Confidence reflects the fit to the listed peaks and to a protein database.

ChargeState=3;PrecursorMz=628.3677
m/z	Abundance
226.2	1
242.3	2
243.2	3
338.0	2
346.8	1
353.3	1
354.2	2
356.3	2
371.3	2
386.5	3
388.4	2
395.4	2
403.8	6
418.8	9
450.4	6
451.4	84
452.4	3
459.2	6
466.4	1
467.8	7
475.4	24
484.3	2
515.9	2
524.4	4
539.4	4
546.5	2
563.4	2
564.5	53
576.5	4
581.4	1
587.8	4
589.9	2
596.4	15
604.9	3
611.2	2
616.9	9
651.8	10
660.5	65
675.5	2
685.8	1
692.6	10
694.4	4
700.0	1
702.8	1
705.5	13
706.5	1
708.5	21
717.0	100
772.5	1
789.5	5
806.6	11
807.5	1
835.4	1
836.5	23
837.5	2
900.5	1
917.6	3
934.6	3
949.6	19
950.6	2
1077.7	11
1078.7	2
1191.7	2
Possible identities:
  (tmtpro)-TAVEMLQNQLK(tmtpro) (prob. 99%)
Modifications: a TMTpro tag on the N-terminus and a TMTpro tag on K11 | Chemical formula: C70[13C]14H145N17[15N]4O24S | Calculated mass: 1882.0843 Da | Species: Homo sapiens | Measured neutral mass: 1882.081 Da | Residues the ladder does not order: T1-V3
Peak identities:
451.4 → y1+
564.5 → y2+
692.6 → y3+
806.6 → y4+
403.8 → y4++
934.6 → y5+
467.8 → y5++
524.4 → y6++
576.5 → b3+
705.5 → b4+
836.5 → b5+
418.8 → b5++
949.6 → b6+
475.4 → b6++
1077.7 → b7+
539.4 → b7++
1191.7 → b8+
596.4 → b8++
660.5 → b9++
717.0 → b10++
789.5 → y4-NH3+
917.6 → y5-NH3+
651.8 → b9-H2O++ or b9-NH3++
452.4 → y1+ 13C
706.5 → b4+ 13C
807.5 → y4+ 13C
837.5 → b5+ 13C
950.6 → b6+ 13C
1078.7 → b7+ 13C

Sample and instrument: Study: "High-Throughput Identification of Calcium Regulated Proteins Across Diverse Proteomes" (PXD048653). The sample was taken from Homo sapiens. The sample: strain: HEK293T; material: cell lysate, soluble fraction after heating; treatment: thermal gradient 42-62 °C (PISA); fraction: 2. The protease here was trypsin. Recorded with CID fragmentation (instrument: Orbitrap Eclipse). Fragment masses are of low resolution, good to about 0.5 m/z.